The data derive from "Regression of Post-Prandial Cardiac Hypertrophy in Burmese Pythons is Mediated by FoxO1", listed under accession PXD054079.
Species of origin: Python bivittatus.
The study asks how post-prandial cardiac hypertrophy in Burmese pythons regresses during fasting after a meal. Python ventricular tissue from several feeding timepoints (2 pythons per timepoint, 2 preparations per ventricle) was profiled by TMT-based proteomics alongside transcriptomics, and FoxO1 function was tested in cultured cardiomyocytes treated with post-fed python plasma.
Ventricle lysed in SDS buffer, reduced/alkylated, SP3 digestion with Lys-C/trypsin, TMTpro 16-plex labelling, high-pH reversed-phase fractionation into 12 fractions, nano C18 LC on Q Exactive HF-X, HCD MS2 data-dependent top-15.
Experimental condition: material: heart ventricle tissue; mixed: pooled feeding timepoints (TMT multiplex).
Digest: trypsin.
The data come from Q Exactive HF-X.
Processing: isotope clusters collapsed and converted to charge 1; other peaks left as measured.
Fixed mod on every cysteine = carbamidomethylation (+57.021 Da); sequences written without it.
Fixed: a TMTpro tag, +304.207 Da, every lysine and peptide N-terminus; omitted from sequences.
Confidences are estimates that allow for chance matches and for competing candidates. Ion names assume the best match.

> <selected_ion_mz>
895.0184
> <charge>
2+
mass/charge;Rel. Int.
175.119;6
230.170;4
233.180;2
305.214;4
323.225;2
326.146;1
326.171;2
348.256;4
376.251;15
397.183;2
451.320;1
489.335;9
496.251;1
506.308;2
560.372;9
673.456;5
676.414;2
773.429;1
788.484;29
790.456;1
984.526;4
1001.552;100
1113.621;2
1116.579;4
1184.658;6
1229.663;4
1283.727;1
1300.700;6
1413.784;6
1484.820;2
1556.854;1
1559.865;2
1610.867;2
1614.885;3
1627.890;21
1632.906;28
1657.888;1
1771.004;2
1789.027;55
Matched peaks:
ion	m/z
y1 +R	175.119
y4 +AFL	506.308
y6 +AV	676.414
y7 +N	790.456
y9 +PN	1001.552
y10 +D	1116.579
y11 +L	1229.663
y12 +A	1300.700
y13 +L	1413.784
b1 +A	376.251
b2 +L	489.335
b3 +A	560.372
b4 +L	673.456
b5 +D	788.484
b8 +PNN	1113.621
b9 +A	1184.658
b10 +V	1283.727
y7-NH3	773.429
y9-NH3	984.526
a1	348.256
precursor	1789.027
PNN internal	326.146
LDP internal	326.171
PNNA internal	397.183
PNNAV internal	496.251
whole tag	305.214
Sequences that fit:
#1 ALALDPNNAVAFLR 99%
Modified residues: only the fixed ones | Calculated mass: 1788.0219 Da | Intensity explained: 80% | Cleavages seen: 10 of 13 | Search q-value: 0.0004 | Taxon: Python bivittatus | Measured neutral mass: 1788.022 Da | Residues the ladder does not order: P6-N7, A11-L13